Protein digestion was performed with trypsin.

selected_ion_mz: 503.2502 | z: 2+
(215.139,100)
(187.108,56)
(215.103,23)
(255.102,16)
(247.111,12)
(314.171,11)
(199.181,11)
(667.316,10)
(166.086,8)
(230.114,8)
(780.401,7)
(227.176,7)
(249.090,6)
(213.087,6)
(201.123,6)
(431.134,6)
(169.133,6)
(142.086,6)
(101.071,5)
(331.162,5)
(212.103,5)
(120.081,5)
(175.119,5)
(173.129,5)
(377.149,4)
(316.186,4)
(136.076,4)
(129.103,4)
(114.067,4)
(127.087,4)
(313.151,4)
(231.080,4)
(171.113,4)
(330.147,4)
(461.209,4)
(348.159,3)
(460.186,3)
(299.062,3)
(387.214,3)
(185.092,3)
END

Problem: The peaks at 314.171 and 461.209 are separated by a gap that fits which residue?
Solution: The two peaks differ by 147.038; this matches methionine (M) with oxidation, residue mass 147.035.

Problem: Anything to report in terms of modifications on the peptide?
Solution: Yes, it carries oxidation on M4.

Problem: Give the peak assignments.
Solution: y2 215.139, y3 316.186, b2 215.103, b3 314.171, b4 461.209, a2 187.108, int TQ-H2O 212.103, int TQ 230.114, int M[+15.9949]T-H2O 231.080, int VM[+15.9949] 247.111, int M[+15.9949]T 249.090, int TQT-H2O 313.151, int VM[+15.9949]T-H2O 330.147, int TQT 331.162, int VM[+15.9949]T 348.159, int M[+15.9949]TQ 377.149, imm. Q 101.071

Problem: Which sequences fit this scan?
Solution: DVVM[+15.9949]TQTPV
Probability: 99%
Could also be: nothing close